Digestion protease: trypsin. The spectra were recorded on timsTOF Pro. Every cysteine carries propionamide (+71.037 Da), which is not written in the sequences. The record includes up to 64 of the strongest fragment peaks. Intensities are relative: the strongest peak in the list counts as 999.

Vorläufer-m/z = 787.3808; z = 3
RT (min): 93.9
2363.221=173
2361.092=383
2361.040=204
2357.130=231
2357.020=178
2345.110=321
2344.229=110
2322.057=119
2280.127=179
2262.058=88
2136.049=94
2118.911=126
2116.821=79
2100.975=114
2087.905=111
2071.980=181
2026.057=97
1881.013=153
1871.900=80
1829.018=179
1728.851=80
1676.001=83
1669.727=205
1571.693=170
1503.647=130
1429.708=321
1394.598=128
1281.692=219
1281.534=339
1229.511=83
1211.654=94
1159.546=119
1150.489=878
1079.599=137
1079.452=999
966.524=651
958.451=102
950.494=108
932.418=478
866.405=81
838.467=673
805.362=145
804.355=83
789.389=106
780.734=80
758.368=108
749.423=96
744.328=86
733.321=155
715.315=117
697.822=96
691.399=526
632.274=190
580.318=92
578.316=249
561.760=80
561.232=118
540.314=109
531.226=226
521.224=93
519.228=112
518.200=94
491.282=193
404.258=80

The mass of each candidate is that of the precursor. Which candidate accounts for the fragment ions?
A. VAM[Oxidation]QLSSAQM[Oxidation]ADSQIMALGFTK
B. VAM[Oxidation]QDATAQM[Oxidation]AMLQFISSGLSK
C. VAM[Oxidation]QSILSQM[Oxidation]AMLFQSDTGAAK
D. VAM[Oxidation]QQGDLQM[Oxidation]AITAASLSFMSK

B (VAM[Oxidation]QDATAQM[Oxidation]AMLQFISSGLSK). Looking at matched b and y ions, we get 0 for A, 20 for B, 1 for C and 1 for D.

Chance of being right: 0.99
Assigned peaks:
- y_4, 404.258
- y_5, 491.282
- y_6, 578.316
- y_7, 691.399
- y_8, 838.467
- y_9, 966.524
- y_10, 1079.599
- y_10^2, 540.314
- y_12, 1281.692
- y_16, 1728.851
- b_5, 561.232
- b_6, 632.274
- b_7, 733.321
- b_8, 804.355
- b_9, 932.418
- b_10, 1079.452
- b_11, 1150.489
- b_12, 1281.534
- b_13, 1394.598
- b_15, 1669.727
- b_7-18, 715.315